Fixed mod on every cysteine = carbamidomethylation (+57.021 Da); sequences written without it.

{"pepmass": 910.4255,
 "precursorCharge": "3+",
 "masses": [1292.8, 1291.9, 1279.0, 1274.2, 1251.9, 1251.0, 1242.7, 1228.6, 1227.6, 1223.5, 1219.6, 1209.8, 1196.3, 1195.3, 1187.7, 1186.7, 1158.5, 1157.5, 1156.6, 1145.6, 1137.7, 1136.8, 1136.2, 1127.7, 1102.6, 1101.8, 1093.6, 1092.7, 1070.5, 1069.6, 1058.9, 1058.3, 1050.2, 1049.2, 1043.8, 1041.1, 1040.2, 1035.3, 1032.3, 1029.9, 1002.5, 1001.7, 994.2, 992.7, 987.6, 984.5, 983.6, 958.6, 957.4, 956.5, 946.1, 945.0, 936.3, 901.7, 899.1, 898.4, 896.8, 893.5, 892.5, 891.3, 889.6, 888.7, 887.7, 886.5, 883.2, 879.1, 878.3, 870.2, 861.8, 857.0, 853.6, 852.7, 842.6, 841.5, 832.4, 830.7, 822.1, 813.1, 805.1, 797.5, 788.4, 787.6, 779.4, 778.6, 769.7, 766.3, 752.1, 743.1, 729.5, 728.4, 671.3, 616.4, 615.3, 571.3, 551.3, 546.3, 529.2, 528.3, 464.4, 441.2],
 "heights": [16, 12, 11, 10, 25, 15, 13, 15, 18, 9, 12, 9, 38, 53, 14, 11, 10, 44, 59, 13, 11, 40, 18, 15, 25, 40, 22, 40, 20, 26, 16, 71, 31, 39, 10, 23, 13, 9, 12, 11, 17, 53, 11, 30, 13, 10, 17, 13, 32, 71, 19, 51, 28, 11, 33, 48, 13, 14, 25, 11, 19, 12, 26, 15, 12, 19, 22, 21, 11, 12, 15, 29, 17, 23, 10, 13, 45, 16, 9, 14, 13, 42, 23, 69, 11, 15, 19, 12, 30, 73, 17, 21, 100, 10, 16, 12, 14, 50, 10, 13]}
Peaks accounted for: 615.3 is y5+, 728.4 is y6+, 1058.3 is b20++, 956.5 is y8+, 1156.6 is y10+, 1001.7 is b19++, 945.0 is b18++, 528.3 is y4+, 1157.5 is y10+ iso1, 787.6 is b15++, 1092.7 is b21-H2O++, 1101.8 is b21++, 1049.2 is b20-H2O++, 957.4 is y8+ iso1, 729.5 is y6+ iso1, 1069.6 is y9+, 887.7 is b17++, 841.5 is y7+, 616.4 is y5+ iso1, 1070.5 is y9+ iso1, 1227.6 is y11+, 671.3 is b7+ or y12++, 1228.6 is y11+ iso1, 1251.0 is y23++, 529.2 is y4+ iso1, 441.2 is y3+, 1029.9 is y18++, 1223.5 is b12-H2O+
Assignment: EVGAGEKPENDDFNASLDILSSFM[+15.9949]K
Estimated confidence: confident
PTMs: oxidation on M24; Monoisotopic mass: 2728.2538 Da; Share of listed intensity explained: 44%; Backbone bonds with an ion: 11 of 24; Protein match: Uncharacterized protein (CGI_10018996, K1RWS4); Location: 290-314; Taxon: Magallana gigas

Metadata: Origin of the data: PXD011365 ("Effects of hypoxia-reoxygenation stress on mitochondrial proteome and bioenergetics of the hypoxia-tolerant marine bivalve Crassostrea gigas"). Sample source (organism): Magallana gigas. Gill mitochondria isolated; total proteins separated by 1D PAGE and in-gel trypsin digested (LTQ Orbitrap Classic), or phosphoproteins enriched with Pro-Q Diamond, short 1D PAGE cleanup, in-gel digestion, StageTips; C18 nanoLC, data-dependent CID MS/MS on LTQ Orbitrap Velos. Experimental condition: material: gill mitochondria; extract: phosphoprotein-enriched mitochondrial proteins. Digestion enzyme: trypsin. MS2 resolution: low (0.5 m/z tolerance).